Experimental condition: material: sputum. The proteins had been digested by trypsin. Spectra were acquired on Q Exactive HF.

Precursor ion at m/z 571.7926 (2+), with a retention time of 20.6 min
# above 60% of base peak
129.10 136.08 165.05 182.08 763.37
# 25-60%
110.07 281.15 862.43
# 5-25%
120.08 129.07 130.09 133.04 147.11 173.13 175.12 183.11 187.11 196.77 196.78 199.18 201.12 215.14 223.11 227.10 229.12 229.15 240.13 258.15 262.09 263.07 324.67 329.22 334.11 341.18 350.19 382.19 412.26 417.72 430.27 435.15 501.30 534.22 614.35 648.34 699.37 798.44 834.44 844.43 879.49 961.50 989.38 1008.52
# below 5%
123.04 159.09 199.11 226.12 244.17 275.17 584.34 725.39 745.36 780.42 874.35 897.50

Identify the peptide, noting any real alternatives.
1. KTVTAM(ox)DVVY 0.99

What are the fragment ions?
m/z 763.37: b7
m/z 182.08: y1
m/z 136.08: immonium Y
m/z 862.43: b8
m/z 281.15: y2
m/z 201.12: int. TV
m/z 501.30: b5
m/z 324.67: b6^2+
m/z 798.44: b8-CH4SO
m/z 844.43: b8-H2O
m/z 183.11: int. TV-H2O
m/z 263.07: int. M(ox)D
m/z 699.37: b7-CH4SO
m/z 329.22: b3
m/z 961.50: b9
m/z 334.11: int. AM(ox)D
m/z 382.19: b7^2+
m/z 648.34: b6
m/z 430.27: b4
m/z 435.15: int. TAM(ox)D
m/z 173.13: int. TV-CO
m/z 412.26: b4-H2O
m/z 834.44: a8
m/z 745.36: b7-H2O
m/z 584.34: b6-CH4SO

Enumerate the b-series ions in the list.
b3, b4, b5, b6, b7, b8 and b9.